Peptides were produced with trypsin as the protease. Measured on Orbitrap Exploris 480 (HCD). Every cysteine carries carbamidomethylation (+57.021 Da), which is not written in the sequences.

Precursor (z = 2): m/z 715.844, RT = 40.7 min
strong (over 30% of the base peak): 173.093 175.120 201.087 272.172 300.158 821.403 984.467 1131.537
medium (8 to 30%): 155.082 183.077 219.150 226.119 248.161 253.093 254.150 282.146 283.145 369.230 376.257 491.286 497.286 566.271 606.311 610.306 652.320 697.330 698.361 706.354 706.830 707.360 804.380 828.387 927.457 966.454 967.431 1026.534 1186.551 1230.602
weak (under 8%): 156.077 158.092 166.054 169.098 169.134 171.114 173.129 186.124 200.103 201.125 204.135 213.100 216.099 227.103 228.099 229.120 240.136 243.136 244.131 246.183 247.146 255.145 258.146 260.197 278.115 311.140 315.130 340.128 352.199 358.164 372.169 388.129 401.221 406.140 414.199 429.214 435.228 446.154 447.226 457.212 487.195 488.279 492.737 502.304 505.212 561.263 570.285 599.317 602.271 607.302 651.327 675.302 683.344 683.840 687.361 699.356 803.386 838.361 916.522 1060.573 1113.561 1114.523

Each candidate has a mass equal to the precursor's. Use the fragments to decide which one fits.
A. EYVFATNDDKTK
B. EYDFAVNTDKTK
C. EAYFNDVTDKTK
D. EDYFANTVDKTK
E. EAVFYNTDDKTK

Candidate E.

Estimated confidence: very high
Peak annotations: 171.114 = int(AV), 173.093 = a2, 183.077 = b2-H2O, 201.087 = b2, 216.099 = int(NT), 219.150 = int(VF-CO), 244.131 = int(DK), 247.146 = int(VF), 248.161 = y2, 278.115 = int(YN), 282.146 = b3-H2O, 283.145 = int(FY-CO), 300.158 = b3, 311.140 = int(FY), 376.257 = y3, 429.214 = b4-H2O, 446.154 = int(NTDD), 447.226 = b4, 491.286 = y4, 492.737 = y8²⁺, 566.271 = y9²⁺, 606.311 = y5, 651.327 = y11²⁺, 707.360 = y6, 803.386 = y7-H2O, 804.380 = y7-NH3, 821.403 = y7, 966.454 = y8-H2O, 967.431 = y8-NH3, 984.467 = y8, 1131.537 = y9, 1230.602 = y10